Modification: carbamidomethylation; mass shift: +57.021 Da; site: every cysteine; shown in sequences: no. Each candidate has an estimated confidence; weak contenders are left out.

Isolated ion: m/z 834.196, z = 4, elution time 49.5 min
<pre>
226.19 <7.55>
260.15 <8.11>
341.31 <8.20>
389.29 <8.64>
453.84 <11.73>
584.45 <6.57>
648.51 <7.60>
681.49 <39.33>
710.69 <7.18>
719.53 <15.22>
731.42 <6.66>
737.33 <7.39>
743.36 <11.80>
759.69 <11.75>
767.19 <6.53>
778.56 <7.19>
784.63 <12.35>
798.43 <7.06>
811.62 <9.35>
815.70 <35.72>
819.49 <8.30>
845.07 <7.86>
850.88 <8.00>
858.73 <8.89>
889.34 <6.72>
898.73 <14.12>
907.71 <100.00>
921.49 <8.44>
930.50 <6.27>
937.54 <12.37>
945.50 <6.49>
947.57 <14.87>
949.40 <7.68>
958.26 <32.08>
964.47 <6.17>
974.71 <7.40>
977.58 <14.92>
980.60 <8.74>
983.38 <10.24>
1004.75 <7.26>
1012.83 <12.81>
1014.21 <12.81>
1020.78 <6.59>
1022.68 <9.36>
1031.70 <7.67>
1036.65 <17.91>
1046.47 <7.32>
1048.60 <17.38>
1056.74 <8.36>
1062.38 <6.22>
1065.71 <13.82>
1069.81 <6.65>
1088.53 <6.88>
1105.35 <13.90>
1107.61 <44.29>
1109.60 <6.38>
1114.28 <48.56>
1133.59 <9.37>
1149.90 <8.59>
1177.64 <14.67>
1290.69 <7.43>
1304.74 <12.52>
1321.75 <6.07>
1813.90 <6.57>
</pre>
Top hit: MQEPLKPIVAPSQTPSPQNLEAAPQPPPRSK
Assignment confidence: 0.99
Modifications: none
Formula: C147H241N41O45S
Intensity explained: 61%
Backbone bonds with an ion: 17 of 30
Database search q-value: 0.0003
Taxon: Pogona vitticeps
Observed mass: 3332.755 Da
Peak assignments: {"584.45": "y5", "681.49": "y6", "341.31": "y6^2", "453.84": "y8^2", "977.58": "y9", "1048.60": "y10", "1177.64": "y11", "1290.69": "y12", "815.70": "y15^2", "858.73": "y16^2", "1813.90": "y17", "907.71": "y17^2", "958.26": "y18^2", "1065.71": "y20^2", "1114.28": "y21^2", "743.36": "y21^3", "1149.90": "y22^2", "260.15": "b2", "389.29": "b3", "937.54": "b8", "1036.65": "b9", "1107.61": "b10", "1022.68": "b19^2", "1031.70": "y10-17", "898.73": "y17-18^2", "1056.74": "y20-18^2"}

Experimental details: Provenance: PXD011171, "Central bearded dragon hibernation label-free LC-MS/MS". This sample is of Pogona vitticeps origin. Cleavage enzyme: trypsin. Acquisition instrument: Orbitrap Fusion Lumos. Fragment masses are of low resolution, good to about 0.5 m/z.